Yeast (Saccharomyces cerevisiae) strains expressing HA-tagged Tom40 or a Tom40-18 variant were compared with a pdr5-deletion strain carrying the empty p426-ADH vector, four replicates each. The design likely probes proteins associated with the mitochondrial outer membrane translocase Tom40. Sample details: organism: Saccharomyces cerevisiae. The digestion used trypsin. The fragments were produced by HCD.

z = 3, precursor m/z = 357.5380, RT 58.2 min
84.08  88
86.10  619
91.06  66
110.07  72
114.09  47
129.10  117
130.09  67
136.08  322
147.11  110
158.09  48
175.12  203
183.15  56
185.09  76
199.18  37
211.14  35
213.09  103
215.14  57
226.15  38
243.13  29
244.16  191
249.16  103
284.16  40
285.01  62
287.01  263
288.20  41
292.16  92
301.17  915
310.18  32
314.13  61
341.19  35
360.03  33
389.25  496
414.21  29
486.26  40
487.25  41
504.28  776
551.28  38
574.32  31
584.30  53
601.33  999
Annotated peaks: 147.11 = y1; 244.16 = y2; 284.16 = y5(2+); 341.19 = y6(2+); 504.28 = b4; 129.10 = y1-H2O; 130.09 = y1-NH3; 226.15 = y2-H2O; 486.26 = b4-H2O; 487.25 = b4-NH3; 249.16 = a2; 84.08 = immonium K-NH3; 86.10 = immonium L/I; 110.07 = immonium H; 136.08 = immonium Y
Call: YILNHSVPK (0.95)
Modifications: none; Molecular formula: C50H79N13O13; Explained intensity: 41%; Backbone bonds with an ion: 4 of 8; Neutral mass: 1069.592 Da